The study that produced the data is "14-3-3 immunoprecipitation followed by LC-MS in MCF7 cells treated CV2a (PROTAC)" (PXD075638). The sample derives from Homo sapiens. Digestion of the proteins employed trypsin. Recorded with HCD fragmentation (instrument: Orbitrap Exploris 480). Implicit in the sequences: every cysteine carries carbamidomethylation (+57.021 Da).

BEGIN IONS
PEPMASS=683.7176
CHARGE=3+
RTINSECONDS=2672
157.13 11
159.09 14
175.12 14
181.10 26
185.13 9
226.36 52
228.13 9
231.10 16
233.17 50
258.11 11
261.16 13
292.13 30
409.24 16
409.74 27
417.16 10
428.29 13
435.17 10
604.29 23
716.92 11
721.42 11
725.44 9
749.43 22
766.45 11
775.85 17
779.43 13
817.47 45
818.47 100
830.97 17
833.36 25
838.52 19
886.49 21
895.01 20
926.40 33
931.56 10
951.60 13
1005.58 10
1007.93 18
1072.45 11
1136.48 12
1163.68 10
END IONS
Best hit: FLQEVNSLIQKPSHPLAK (strong, 90%)
Modified residues: none
Share of listed intensity explained: 23%
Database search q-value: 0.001
Source protein: Probable E3 ubiquitin-protein ligase HECTD4 (HECTD4, Q9Y4D8)
Residues: 1027-1044
Residues the ladder does not order: F1-L2, N6-I9, Q10-K11, P12-H14, P15-K18
Interpreted peaks:
a2 233.17
b2 261.16
y4 428.29
y13^2 716.92
y7 749.43
y14^2 766.45
y15^2 830.97
y16-NH3^2 886.49
y16^2 895.01
y9 1005.58